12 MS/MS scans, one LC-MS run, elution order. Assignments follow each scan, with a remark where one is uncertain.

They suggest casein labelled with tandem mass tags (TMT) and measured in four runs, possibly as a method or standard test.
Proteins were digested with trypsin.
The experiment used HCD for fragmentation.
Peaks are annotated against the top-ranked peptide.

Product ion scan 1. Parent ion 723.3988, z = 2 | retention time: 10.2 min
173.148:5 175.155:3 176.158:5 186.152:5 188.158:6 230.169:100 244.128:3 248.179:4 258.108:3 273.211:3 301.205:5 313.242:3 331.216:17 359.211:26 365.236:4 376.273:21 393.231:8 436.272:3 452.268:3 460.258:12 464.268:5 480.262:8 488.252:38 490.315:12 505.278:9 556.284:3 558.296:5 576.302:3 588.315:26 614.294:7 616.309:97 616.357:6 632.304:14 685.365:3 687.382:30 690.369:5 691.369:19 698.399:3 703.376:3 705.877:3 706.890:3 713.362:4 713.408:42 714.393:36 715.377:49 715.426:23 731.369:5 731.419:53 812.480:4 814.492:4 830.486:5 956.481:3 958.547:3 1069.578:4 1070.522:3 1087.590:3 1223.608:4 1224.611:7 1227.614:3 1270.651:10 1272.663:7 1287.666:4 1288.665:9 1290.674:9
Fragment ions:
y1	376.273
y2	490.315
y4	731.419
y5	830.486
y6	958.547
y7	1087.590
b1	359.211
b2	488.252
b3	616.309
b4	715.377
b6	956.481
b7	1070.522
y4-H2O	713.408
y7-H2O	1069.578
a1	331.216
a2	460.258
a3	588.315
a4	687.382
precursor-H2O++	714.393
internal EQ	258.108
tag ion	230.169
Interpretation: [+229.1629]-EEQVP[+15.9949]QNK[+229.1629] [about even]
Precursor neutral mass: 1444.783 Da

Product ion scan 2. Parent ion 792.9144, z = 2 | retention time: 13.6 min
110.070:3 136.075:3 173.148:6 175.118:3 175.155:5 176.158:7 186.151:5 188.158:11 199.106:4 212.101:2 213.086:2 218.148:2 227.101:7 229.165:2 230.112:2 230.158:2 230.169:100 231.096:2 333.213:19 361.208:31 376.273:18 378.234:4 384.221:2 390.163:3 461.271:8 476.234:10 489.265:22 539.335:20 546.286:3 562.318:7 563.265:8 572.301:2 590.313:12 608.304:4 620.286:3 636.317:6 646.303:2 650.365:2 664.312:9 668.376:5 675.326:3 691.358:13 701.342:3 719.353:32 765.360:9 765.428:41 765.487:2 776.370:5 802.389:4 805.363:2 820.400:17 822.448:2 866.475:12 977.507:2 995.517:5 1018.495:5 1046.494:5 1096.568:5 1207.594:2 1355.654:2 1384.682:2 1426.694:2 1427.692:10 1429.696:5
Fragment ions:
y1	376.273
y2	539.335
y3	668.376
y4	765.428
y5	866.475
y6	995.517
y7	1096.568
b1	361.208
b2	489.265
b3	590.313
b4	719.353
b5	820.400
b7	1046.494
y3-H2O	650.365
y6-H2O	977.507
y8-NH3	1207.594
b3-H2O	572.301
b4-H2O	701.342
b5-H2O	802.389
a1	333.213
a2	461.271
a3	562.318
a4	691.358
a7	1018.495
internal TP	199.106
internal QT-H2O	212.101
internal TE-H2O	213.086
internal PE	227.101
internal QT	230.112
internal TE	231.096
internal PEY	390.163
Y immonium	136.075
tag ion	230.169
Interpretation: [+229.1629]-MQTETPEYK[+229.1629] [almost certain]
PTMs: a TMT 6/10/11-plex tag on the N-terminus and a TMT 6/10/11-plex tag on K9; Molecular formula: C64[13C]8H115N13[15N]2O22S; Cleavages seen: 8 of 8; Precursor neutral mass: 1583.814 Da; Peptide ends: one end was not made by the enzyme

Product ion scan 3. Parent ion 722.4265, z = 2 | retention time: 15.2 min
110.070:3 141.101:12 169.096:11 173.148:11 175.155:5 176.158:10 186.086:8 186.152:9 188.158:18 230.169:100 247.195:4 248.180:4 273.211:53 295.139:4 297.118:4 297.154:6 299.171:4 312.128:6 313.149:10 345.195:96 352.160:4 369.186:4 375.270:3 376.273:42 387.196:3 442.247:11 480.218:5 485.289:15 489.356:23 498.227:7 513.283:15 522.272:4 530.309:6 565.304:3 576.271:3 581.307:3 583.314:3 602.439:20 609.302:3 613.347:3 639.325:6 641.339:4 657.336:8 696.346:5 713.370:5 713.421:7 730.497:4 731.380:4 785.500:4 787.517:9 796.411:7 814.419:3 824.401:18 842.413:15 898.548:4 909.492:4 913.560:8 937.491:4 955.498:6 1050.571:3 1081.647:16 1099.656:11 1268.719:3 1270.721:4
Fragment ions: nothing assigned
Interpretation: no confident match
Precursor neutral mass: 1442.838 Da

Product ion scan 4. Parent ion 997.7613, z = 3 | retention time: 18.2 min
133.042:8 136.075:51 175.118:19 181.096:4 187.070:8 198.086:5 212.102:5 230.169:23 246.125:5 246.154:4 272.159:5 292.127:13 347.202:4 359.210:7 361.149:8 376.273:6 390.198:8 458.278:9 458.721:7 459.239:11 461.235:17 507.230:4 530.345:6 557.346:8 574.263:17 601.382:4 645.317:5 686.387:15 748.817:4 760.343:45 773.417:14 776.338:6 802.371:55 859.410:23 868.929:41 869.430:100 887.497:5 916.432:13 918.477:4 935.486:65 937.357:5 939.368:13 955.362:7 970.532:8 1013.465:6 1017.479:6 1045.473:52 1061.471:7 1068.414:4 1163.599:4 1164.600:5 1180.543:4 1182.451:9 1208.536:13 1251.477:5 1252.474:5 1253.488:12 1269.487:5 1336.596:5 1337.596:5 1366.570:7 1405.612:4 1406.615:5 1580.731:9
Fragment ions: nothing assigned
Interpretation: unassigned
Precursor neutral mass: 2990.262 Da

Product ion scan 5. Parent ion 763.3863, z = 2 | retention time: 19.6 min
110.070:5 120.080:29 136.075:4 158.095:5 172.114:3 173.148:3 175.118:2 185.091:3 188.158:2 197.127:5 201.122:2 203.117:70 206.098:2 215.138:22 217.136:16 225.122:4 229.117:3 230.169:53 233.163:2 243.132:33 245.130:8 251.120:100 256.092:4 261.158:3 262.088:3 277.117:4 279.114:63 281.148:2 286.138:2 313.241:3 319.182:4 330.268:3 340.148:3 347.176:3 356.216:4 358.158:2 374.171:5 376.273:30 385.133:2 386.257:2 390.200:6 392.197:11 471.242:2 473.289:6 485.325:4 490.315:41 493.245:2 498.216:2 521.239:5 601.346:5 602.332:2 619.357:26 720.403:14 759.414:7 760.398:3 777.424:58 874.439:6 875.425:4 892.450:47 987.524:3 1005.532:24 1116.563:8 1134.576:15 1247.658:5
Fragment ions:
y1	376.273
y2	490.315
y3	619.357
y4	720.403
y5	777.424
y6	892.450
y7	1005.532
y8	1134.576
y9	1247.658
b2	279.114
b3	392.197
b4	521.239
y2-NH3	473.289
y3-H2O	601.346
y3-NH3	602.332
y5-H2O	759.414
y5-NH3	760.398
y6-H2O	874.439
y6-NH3	875.425
y7-H2O	987.524
y8-H2O	1116.563
a2	251.120
a4	493.245
internal LD-CO	201.122
internal IE-CO	215.138
internal MI-CO	217.136
internal IE-H2O	225.122
internal LD	229.117
internal IE	243.132
internal MI	245.130
internal LDG	286.138
internal ELD-H2O	340.148
internal IEL	356.216
internal ELD	358.158
internal MIE	374.171
internal IELD	471.242
F immonium	120.080
tag ion	230.169
Interpretation: FMIELDGTENK[+229.1629] [almost certain]
PTMs: a TMT 6/10/11-plex tag on K11; Molecular formula: C64[13C]4H109N14[15N]O22S; Cleavages seen: 9 of 10; Precursor neutral mass: 1524.758 Da

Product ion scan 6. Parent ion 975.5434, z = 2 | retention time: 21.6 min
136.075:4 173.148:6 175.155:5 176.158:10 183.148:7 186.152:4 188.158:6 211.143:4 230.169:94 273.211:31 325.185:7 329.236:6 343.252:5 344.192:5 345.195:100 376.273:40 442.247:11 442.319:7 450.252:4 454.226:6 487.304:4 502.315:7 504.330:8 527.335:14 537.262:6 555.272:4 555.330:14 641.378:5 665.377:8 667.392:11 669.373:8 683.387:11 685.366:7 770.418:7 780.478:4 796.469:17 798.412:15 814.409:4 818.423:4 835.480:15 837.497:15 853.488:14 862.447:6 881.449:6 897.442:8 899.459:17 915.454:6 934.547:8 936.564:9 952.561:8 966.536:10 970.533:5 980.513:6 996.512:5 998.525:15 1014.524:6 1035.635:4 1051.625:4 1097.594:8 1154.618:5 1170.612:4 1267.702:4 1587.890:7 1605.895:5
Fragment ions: nothing assigned
Interpretation: no peptide assigned
Precursor neutral mass: 1949.072 Da

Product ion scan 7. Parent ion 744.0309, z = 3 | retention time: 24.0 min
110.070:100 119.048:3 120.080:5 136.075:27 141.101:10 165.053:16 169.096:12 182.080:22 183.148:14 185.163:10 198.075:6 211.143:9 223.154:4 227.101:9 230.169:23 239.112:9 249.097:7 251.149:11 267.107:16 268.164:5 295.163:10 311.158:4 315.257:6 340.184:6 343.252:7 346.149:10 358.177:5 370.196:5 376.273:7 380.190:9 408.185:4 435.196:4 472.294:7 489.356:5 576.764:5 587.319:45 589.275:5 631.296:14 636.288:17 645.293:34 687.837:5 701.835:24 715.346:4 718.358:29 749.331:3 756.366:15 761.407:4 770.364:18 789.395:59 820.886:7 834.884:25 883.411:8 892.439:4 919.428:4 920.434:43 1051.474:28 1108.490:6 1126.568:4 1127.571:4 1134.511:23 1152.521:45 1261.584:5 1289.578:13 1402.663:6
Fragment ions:
y1	182.080
y2	295.163
b1	343.252
b2	472.294
b3	587.319
b4	718.358
b5	789.395
b6	920.434
b7	1051.474
b8	1152.521
b9	1289.578
b9++	645.293
b10	1402.663
b10++	701.835
b11++	770.364
b12++	834.884
b13++	883.411
b8-H2O	1134.511
b9-H2O++	636.288
a1	315.257
a6	892.439
a9	1261.584
internal PA-CO	141.101
internal PA	169.096
internal HL-CO	223.154
internal EP	227.101
internal TH	239.112
internal HE-H2O	249.097
internal HL	251.149
internal HE	267.107
internal PAV	268.164
internal LHE	380.190
internal HEPA	435.196
H immonium	110.070
Y immonium	136.075
tag ion	230.169
Interpretation: [+229.1629]-IEDMAMMTHLHEPAVLY [almost certain]
PTMs: a TMT 6/10/11-plex tag on the N-terminus; Molecular formula: C96[13C]4H157N22[15N]O28S3; Cleavages seen: 15 of 16; Precursor neutral mass: 2229.071 Da; Peptide ends: one end was not made by the enzyme

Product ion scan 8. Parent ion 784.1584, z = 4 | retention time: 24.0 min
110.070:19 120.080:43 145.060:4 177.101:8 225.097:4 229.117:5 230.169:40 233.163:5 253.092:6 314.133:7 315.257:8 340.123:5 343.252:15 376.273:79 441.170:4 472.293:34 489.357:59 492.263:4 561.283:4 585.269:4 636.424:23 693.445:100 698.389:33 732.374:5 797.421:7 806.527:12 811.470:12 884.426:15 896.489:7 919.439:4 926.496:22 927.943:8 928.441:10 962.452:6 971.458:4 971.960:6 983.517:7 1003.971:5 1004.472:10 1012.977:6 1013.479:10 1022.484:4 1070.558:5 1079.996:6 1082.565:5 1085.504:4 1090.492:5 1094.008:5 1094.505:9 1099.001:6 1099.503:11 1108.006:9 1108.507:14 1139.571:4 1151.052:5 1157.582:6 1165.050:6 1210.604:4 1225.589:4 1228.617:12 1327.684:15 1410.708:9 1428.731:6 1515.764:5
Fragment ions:
y1	376.273
y2	489.357
y3	636.424
y4	693.445
y5	806.527
b1	343.252
b2	472.293
b4	698.389
b5	811.470
b6	926.496
b7	983.517
b8	1070.558
b9	1157.582
b10	1228.617
b11	1327.684
b12	1428.731
b13	1515.764
b15++	884.426
b16++	927.943
b17++	971.458
b20++	1108.006
b9-H2O	1139.571
b10-H2O	1210.604
b17-H2O++	962.452
b18-H2O++	1012.977
b20-H2O++	1099.001
a1	315.257
internal GS	145.060
internal SH	225.097
internal LD	229.117
internal HD	253.092
internal SHD	340.123
internal TSHD	441.170
H immonium	110.070
F immonium	120.080
tag ion	230.169
b16++ isotope	928.441
b17++ isotope	971.960
b18-H2O++ isotope	1013.479
b20-H2O++ isotope	1099.503
b20++ isotope	1108.507
Interpretation: [+229.1629]-IEPELDGSSAVTSHDSSTN[+0.9840]GLIGFIK[+229.1629] [highly likely]
PTMs: a TMT 6/10/11-plex tag on the N-terminus, deamidation on N19 and a TMT 6/10/11-plex tag on K26; Molecular formula: C131[13C]8H223N31[15N]2O48; Cleavages seen: 21 of 25; Precursor neutral mass: 3132.604 Da

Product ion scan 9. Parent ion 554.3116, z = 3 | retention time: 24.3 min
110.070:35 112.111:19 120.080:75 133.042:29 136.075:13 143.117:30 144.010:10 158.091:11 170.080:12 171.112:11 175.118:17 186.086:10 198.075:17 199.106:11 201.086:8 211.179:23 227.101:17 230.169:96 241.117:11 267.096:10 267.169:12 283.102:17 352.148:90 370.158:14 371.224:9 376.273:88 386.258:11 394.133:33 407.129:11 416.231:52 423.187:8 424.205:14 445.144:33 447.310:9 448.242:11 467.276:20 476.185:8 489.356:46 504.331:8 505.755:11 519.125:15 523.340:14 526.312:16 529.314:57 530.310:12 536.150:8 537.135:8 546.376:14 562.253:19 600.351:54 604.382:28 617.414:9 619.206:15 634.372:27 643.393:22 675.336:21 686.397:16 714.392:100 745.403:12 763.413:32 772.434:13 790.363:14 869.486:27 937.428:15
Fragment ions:
y1	376.273
y2	523.340
y3	634.372
y4	763.413
b2	416.231
b3	529.314
b4	600.351
b5	714.392
y4-H2O	745.403
a5	686.397
F immonium	120.080
tag ion	230.169
Interpretation: [+229.1629]-ADIANLAEE[-18.0106]FK[+229.1629] [more likely than not]; [+229.1629]-ADIANLAE[-18.0106]EFK[+229.1629] [less likely]
The fragments leave the site open.
Precursor neutral mass: 1659.913 Da

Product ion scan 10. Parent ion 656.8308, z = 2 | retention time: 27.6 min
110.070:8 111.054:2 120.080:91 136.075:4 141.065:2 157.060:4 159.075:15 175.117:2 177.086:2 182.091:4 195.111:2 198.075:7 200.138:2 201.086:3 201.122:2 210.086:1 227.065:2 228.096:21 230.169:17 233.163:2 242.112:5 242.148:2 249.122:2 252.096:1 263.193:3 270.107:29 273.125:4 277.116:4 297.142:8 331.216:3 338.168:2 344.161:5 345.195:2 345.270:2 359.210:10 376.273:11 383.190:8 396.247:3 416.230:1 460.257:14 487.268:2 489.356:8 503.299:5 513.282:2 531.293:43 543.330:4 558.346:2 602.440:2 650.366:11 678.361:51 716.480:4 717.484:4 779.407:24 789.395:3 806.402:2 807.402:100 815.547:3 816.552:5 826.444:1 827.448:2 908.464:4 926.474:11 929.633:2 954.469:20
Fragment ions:
y2	159.075
b1	359.210
b2	460.257
b3	531.293
b4	678.361
b5	807.402
b6	954.469
y2-H2O	141.065
y3-H2O	228.096
b3-H2O	513.282
b5-H2O	789.395
a1	331.216
a3	503.299
a4	650.366
a5	779.407
a6	926.474
internal SS[-18.0106]	157.060
internal LS	201.122
internal FE-CO	249.122
internal FE	277.116
F immonium	120.080
tag ion	230.169
Interpretation: [+229.1629]-ETAFEFLSS[-18.0106]A [about even]; [+229.1629]-ETAFEFLS[-18.0106]SA [less likely]
The fragments leave the site open.
Precursor neutral mass: 1311.647 Da

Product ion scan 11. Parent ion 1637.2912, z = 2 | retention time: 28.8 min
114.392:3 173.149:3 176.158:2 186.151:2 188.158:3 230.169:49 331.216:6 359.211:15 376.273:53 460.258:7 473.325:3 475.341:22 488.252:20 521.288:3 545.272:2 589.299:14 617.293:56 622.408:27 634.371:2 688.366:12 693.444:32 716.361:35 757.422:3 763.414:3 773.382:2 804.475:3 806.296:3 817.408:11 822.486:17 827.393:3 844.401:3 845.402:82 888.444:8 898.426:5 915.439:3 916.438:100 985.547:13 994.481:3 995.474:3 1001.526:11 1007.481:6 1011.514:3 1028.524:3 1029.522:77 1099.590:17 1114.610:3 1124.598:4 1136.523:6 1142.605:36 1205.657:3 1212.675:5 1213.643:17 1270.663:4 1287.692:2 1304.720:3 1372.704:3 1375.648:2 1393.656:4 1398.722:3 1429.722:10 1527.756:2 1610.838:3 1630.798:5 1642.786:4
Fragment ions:
y1	376.273
y2	475.341
y3	622.408
y4	693.444
y5	822.486
y6	985.547
y7	1099.590
y8	1212.675
y9	1372.704
y10	1429.722
y12	1630.798
b1	359.211
b2	488.252
b3	617.293
b4	716.361
b5	845.402
b6	916.438
b7	1029.522
b8	1142.605
b9	1213.643
b10	1270.663
b11	1398.722
b12	1527.756
b13	1642.786
y5-H2O	804.475
b5-H2O	827.393
b6-H2O	898.426
b7-H2O	1011.514
b8-H2O	1124.598
a1	331.216
a2	460.258
a3	589.299
a4	688.366
a5	817.408
a6	888.444
a7	1001.526
a8	1114.610
tag ion	230.169
Interpretation: [+229.1629]-EEEVEALLAGQEDSNGC[+57.0215]INYEAFVK[+229.1629] as its M+1 isotope [almost certain]
PTMs: a TMT 6/10/11-plex tag on the N-terminus, carbamidomethylation on C17 and a TMT 6/10/11-plex tag on K25; Molecular formula: C136[13C]8H224N32[15N]2O50S; Cleavages seen: 23 of 24; Precursor neutral mass: 3272.568 Da (M+1 peak)

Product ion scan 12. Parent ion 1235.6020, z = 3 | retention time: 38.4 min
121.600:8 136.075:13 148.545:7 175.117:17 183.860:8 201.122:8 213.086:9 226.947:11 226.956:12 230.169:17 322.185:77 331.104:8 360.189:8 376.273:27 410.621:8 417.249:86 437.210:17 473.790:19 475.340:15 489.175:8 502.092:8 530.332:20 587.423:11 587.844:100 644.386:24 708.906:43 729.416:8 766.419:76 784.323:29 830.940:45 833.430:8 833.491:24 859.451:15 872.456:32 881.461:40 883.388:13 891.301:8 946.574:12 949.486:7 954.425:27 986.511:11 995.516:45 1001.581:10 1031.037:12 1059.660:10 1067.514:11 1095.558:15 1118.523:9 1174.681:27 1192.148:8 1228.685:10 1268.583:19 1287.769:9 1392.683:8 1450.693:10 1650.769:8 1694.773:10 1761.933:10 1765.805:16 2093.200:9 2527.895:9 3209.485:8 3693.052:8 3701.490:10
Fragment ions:
y1	175.117
y2	322.185
y3	437.210
y6	784.323
y7	883.388
y8	954.425
y9	1067.514
y11	1268.583
b1	587.423
b3	833.491
b3++	417.249
b4	946.574
b4++	473.790
b5	1059.660
b5++	530.332
b6	1174.681
b6++	587.844
b7	1287.769
b7++	644.386
b8++	708.906
b9++	766.419
b10++	830.940
b11	1761.933
b11++	881.461
b13++	995.516
b14++	1031.037
b15++	1095.558
y13-CH4SO	1450.693
y15-CH4SO	1650.769
b11-H2O++	872.456
b13-H2O++	986.511
internal SL	201.122
tag ion	230.169
Interpretation: [+229.1629]-K[+229.1629]MDLIDLEDETIDAEVM[+15.9949]NSLAVTMDDFR as its M+1 isotope [almost certain]
PTMs: a TMT 6/10/11-plex tag on the N-terminus, a TMT 6/10/11-plex tag on K1 and oxidation on M17; Molecular formula: C152[13C]8H261N35[15N]2O56S3; Cleavages seen: 21 of 27; Precursor neutral mass: 3703.784 Da (M+1 peak)